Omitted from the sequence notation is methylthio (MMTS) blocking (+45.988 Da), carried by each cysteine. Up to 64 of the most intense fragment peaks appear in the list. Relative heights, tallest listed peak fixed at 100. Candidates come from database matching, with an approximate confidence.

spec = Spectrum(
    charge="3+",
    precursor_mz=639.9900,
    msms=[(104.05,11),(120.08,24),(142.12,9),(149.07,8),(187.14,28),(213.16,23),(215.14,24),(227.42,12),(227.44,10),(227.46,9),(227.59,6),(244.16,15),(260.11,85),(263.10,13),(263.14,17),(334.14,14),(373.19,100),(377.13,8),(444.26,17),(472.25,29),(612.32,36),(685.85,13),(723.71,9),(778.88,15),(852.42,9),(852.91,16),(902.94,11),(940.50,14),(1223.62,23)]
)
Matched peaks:
- y2, 244.16
- y8, 940.50
- y11, 1223.62
- y11²⁺, 612.32
- y12²⁺, 685.85
- y14²⁺, 778.88
- y15²⁺, 852.42
- y16²⁺, 902.94
- b2, 215.14
- a2, 187.14
- internal FDA, 334.14
- immonium F, 120.08
Best hit: ITFDAFPGEPDKELNPK (90%)
Chemical formula: C88H132N20O28
Calculated monoisotopic mass: 1916.9520 Da
Cleavages seen: 7 of 16
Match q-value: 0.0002
Source protein: Aminoacyl tRNA synthase complex-interacting multifunctional protein 1 (AIMP1, Q12904)
Residues: 251-267
Precursor neutral mass: 1916.948 Da
Order not fixed by the main ion series: D4-A5, P7-E9, P10-N15, P16-K17

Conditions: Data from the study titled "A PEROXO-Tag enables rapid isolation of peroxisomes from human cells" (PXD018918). The material is from Homo sapiens. The study introduces a peroxisome-targeted 3XHA epitope tag (PEROXO-Tag) and an anti-HA immunoprecipitation workflow for rapid isolation of peroxisomes from HEK293T cells, characterised by proteomics. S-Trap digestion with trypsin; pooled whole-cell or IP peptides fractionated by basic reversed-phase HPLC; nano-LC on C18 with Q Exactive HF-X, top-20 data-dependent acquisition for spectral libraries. The sample: strain: HEK293T; material: whole-cell lysate; extract: none (whole-cell digest); pool: Control-PEROXO and HA-PEROXO cells combined, high pH fractionated. Digestion was done with trypsin. Acquisition was done on Q Exactive HF-X.